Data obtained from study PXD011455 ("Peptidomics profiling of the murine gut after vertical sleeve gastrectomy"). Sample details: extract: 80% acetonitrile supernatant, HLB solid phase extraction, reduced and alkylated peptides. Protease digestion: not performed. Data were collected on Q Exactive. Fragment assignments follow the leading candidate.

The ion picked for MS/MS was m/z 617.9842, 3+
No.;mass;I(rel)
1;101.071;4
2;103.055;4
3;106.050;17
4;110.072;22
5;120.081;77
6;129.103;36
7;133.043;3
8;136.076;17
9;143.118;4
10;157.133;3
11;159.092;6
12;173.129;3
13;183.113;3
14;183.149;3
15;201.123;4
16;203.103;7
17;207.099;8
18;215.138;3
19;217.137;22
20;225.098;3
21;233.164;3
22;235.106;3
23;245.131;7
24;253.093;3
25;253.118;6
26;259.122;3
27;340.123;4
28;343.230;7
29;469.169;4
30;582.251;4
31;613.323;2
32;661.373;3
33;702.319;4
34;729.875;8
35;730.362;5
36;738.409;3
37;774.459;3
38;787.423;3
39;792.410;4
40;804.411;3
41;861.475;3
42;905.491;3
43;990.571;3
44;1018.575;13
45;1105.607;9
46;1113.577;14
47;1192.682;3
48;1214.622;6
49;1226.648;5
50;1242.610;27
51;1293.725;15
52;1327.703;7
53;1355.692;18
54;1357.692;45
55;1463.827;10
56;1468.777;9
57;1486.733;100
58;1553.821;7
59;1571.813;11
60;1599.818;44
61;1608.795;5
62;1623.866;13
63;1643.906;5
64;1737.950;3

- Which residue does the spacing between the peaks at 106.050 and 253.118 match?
  The step is 147.068; phenylalanine (F) has residue mass 147.068 and matches it.

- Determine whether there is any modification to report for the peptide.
  No modifications to list.

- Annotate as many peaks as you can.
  [(106.050, "y1"), (253.118, "y2"), (804.411, "y13^2+"), (245.131, "b2"), (792.410, "b6"), (905.491, "b7"), (1018.575, "b8"), (1105.607, "b9"), (1357.692, "b11"), (1486.733, "b12"), (1599.818, "b13"), (235.106, "y2-18"), (613.323, "b10-17^2+"), (217.137, "a2"), (173.129, "int IS-28"), (183.113, "int IS-18"), (201.123, "int IS"), (225.098, "int SH"), (253.093, "int HD"), (340.123, "int SHD"), (469.169, "int SHDE"), (110.072, "imm H"), (120.081, "imm F"), (136.076, "imm Y")]

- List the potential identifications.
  {"MIIYRDLISHDELFS": 0.99}

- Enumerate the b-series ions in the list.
  b2, b6, b7, b8, b9, b11, b12 and b13.

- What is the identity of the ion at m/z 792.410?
  At m/z 792.410 the ion is b6, which denotes the first 6 residues (MIIYRD), charge 1+.

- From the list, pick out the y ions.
  y1, y2 and y13.

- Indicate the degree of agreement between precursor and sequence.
  Theoretical m/z = 617.9818, thus error = +3.8 ppm.